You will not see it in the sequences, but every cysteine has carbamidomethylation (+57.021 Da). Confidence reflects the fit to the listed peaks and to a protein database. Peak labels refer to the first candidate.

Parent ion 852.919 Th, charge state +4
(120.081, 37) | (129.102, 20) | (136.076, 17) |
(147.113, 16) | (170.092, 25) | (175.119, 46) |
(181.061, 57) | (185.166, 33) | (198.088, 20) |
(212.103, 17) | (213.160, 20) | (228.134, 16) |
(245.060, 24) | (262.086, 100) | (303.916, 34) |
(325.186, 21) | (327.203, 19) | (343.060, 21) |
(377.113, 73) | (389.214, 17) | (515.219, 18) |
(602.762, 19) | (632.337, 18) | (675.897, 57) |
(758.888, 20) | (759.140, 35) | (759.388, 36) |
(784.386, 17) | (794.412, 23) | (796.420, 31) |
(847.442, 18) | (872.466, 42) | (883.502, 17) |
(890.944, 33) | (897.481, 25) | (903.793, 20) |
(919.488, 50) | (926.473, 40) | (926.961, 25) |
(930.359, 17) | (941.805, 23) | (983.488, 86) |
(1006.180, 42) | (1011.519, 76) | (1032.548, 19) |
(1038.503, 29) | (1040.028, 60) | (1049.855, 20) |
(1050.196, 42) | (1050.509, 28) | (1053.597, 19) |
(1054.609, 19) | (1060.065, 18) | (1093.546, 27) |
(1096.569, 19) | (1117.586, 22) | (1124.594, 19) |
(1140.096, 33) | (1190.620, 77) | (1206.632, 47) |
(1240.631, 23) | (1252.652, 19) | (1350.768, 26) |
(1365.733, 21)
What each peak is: 175.119 = y1+; 389.214 = y3+; 632.337 = y5+; 847.442 = y14++; 890.944 = y15++; 926.473 = y16++; 983.488 = y17++; 1040.028 = y18++; 1096.569 = y19++; 1140.096 = y20++; 1190.620 = y21++; 1011.519 = y27+++; 758.888 = y27++++; 1049.855 = y28+++; 262.086 = b2+; 377.113 = b3+; 930.359 = b8+; 198.088 = b2-CH4SO+; 245.060 = b2-NH3+; 325.186 = int PLN; 120.081 = immonium F; 759.140 = y27++++ isotope; 759.388 = y27++++ 2nd isotope; 1050.196 = y28+++ isotope
Rank 1: NM(ox)DPLNDNVTSLLNASSDKFVADLWKDVDR
Assignment confidence: 0.90
Modifications: oxidation on M2
Intensity explained: 48%
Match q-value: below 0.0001
From protein: Myosin-11 (Myh11, O08638)
Position in protein: 595-624

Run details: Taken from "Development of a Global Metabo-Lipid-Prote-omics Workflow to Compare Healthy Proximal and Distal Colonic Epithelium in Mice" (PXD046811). organism=Mus musculus. The sample: genotype: wild type; health: healthy. Cleavage enzyme: trypsin. Peptides were fragmented with HCD and the spectra were recorded on Q Exactive HF-X.